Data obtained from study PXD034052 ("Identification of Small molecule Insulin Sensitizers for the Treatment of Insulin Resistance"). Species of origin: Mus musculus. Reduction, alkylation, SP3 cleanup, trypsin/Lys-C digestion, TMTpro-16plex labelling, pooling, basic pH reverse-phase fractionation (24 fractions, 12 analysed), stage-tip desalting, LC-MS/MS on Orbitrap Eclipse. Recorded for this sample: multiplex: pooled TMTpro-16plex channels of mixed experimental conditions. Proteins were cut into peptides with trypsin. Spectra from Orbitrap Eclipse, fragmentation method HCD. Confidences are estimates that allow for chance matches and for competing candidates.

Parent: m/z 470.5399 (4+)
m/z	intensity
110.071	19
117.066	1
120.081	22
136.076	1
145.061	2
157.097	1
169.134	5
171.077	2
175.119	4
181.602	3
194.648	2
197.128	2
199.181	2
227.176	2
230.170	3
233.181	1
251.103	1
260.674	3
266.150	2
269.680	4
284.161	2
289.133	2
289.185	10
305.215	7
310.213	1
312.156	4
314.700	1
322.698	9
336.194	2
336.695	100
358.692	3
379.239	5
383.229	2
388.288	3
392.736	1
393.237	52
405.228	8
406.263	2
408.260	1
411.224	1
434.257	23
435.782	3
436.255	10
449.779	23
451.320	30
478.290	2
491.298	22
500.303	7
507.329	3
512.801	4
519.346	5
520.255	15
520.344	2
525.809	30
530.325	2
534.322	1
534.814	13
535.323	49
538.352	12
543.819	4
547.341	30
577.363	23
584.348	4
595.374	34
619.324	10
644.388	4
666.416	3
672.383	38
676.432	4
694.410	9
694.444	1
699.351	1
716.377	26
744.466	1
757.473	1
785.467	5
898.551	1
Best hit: [+304.2071]-MVHILTSVVGSK[+304.2071]
Conf.: 99%
Modified residues: a TMTpro tag on the N-terminus and a TMTpro tag on K12; Molecular formula: C72[13C]14H149N17[15N]4O22S; Explained intensity: 65%; Bond coverage: 11 of 11; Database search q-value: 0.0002; Organism: Mus musculus
Labelled peaks: y1 451.320; y2 538.352; y2²⁺ 269.680; y3 595.374; y4 694.444; y7²⁺ 491.298; b1 436.255; b2 535.323; b3 672.383; b3²⁺ 336.695; b4 785.467; b4²⁺ 393.237; b5 898.551; b5²⁺ 449.779; b6²⁺ 500.303; b7²⁺ 543.819; y2-H2O 520.344; y2-H2O²⁺ 260.674; y3-H2O 577.363; y3-H2O²⁺ 289.185; y4-H2O 676.432; b7-H2O²⁺ 534.814; b8-H2O²⁺ 584.348; a1 408.260; a2 507.329; a3 644.388; a4 757.473; int(GS-CO) 117.066; int(GS) 145.061; int(VG) 157.097; int(IL-CO) 199.181; int(IL) 227.176; imm H 110.071; whole tag 305.215